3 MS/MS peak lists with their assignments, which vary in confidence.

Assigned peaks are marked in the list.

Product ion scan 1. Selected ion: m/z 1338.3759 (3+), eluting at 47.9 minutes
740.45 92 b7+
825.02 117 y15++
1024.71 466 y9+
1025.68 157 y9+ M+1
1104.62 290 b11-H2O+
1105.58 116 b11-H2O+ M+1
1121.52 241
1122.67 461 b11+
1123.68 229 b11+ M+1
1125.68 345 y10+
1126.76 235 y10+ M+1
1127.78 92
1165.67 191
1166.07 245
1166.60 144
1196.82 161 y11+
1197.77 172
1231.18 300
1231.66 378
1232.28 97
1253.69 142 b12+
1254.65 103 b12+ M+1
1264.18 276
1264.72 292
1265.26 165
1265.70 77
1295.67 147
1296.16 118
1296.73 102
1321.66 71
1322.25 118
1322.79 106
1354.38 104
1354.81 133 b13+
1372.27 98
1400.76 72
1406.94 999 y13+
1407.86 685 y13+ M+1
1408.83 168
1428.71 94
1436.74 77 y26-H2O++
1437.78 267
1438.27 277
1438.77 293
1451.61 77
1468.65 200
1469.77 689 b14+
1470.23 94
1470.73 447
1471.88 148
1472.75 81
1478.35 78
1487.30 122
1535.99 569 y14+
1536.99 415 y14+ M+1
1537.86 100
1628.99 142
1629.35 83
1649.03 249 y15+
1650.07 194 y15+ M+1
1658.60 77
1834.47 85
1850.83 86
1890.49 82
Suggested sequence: VILVNSNPATIMTDPEM(ox)ADATYIEPIATPILEQIIAK at M+1
Probability: 0.75
Other candidates: VILVNSNPATIM(ox)TDPEMADATYIEPIATPILEQIIAK at M+1 - 0.15
The doubt is over which residue is modified.

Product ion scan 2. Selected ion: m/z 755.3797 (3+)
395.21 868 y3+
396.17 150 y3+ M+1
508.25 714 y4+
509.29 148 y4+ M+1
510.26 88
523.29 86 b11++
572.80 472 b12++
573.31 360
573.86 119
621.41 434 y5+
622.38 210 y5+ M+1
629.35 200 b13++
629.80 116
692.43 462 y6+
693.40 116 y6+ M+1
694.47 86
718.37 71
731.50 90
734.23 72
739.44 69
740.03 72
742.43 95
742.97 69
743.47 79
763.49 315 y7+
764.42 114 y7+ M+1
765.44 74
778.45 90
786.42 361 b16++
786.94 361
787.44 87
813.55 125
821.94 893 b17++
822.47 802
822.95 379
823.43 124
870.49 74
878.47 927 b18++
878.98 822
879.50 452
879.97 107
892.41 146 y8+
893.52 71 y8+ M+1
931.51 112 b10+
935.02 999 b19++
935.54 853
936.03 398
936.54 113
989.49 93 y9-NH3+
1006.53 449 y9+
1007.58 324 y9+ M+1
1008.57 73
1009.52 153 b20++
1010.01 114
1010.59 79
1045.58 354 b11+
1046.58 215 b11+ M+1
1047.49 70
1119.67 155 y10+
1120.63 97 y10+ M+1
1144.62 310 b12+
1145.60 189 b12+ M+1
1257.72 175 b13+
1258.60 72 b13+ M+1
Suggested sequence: TPGFTGADLANVLNEAALLC[+45.9877]AR at M+1
Probability: 0.90
Other candidates: -

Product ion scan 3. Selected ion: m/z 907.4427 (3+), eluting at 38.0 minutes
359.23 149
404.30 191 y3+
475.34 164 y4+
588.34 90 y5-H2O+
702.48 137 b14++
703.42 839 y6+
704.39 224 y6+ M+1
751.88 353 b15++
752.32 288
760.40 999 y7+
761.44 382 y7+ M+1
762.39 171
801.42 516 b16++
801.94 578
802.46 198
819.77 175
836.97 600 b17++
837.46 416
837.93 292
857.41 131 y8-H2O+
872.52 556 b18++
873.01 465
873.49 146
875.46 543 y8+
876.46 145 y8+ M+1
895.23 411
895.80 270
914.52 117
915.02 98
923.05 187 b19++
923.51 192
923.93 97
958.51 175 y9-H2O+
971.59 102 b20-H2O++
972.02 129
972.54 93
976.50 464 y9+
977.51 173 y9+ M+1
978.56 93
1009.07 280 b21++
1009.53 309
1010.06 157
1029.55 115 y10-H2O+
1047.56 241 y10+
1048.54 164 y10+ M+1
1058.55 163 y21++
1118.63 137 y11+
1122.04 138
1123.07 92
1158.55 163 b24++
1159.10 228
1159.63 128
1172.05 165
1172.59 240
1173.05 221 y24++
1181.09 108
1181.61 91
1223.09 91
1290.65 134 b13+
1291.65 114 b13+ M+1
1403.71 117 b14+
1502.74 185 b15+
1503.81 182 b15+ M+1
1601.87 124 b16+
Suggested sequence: NM(ox)ITGAAQMDGAILVVAATDGPMAQTR at M+1
Probability: 0.90
Other candidates: -
Chemical formula: C112H191N33O39S3
Calculated monoisotopic mass: 2718.3139 Da
Backbone bonds with an ion: 13 of 26

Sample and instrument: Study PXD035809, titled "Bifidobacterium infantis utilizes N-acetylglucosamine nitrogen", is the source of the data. The study's record names Bifidobacterium longum subsp. infantis and Bifidobacterium longum subsp. infantis ATCC 15697 = JCM 1222 = DSM 20088. The study tests whether Bifidobacterium longum subsp. infantis can use the nitrogen in N-acetylglucosamine (NAG), an amino sugar residue of human milk oligosaccharides, as a nitrogen source. The type strain was grown in modified MRS with complex nitrogen, L-cysteine only, or L-cysteine plus NAG, in triplicate. Some cultures carried 15N-labeled NAG or 15N-labeled L-cysteine so that incorporation into the proteome could be tracked and compared. Proteins were digested with trypsin. The instrument in this experiment was Orbitrap Fusion. Low-resolution MS/MS; allow 0.5 m/z on fragment masses.